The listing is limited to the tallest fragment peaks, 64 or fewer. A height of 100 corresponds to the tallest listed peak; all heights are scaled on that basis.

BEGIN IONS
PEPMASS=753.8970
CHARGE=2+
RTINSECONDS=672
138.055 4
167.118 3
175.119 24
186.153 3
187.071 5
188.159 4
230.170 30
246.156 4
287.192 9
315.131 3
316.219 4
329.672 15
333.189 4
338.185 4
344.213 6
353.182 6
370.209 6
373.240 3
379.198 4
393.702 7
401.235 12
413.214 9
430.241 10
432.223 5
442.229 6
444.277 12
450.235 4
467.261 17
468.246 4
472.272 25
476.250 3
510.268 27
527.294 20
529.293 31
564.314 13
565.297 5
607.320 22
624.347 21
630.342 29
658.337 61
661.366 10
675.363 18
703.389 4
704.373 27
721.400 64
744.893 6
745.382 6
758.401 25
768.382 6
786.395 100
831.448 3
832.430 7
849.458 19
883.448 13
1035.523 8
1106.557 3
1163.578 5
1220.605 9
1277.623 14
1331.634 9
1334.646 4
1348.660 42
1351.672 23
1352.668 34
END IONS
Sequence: (+229.16)-GGGAGEQPPPPSAR
Probability: 0.99
Elemental formula: C61[13C]4H104N19[15N]O21
Monoisotopic mass: 1505.7789 Da
Error: +0.3 ppm
Matched intensity: 74%
Bonds covered: 13 of 13
Source protein: Serine/threonine-protein kinase BRSK1 (Brsk1, B2DD29)
Position in protein: 485-498
Taxon: Rattus norvegicus
Neutral mass: 1505.779 Da
Peak assignments: 175.12 -> y1+; 246.16 -> y2+; 333.19 -> y3+; 430.24 -> y4+; 527.29 -> y5+; 624.35 -> y6+; 721.40 -> y7+; 849.46 -> y8+; 1035.52 -> y10+; 1106.56 -> y11+; 1163.58 -> y12+; 1220.61 -> y13+; 287.19 -> b1+; 344.21 -> b2+; 401.24 -> b3+; 472.27 -> b4+; 529.29 -> b5+; 658.34 -> b6+; 786.40 -> b7+; 883.45 -> b8+; 413.21 -> y4-NH3+; 510.27 -> y5-NH3+; 607.32 -> y6-NH3+; 703.39 -> y7-H2O+; 704.37 -> y7-NH3+; 831.45 -> y8-H2O+; 832.43 -> y8-NH3+; 768.38 -> b7-H2O+; 316.22 -> a2+; 373.24 -> a3+; 444.28 -> a4+; 630.34 -> a6+; 758.40 -> a7+; 744.89 -> p-H2O++; 745.38 -> p-NH3++; 187.07 -> int(GE); 315.13 -> int(GEQ); 353.18 -> int(PPSA); 379.20 -> int(PPPS); 450.24 -> int(PPPSA); 476.25 -> int(PPPPS); 230.17 -> cleaved tag

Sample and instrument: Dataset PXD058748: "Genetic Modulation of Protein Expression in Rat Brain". Material from Rattus norvegicus was analysed. Sample conditions: material: whole brain. Proteins were subjected to digestion with trypsin. Fragmentation was carried out by HCD, with Orbitrap Fusion as the instrument.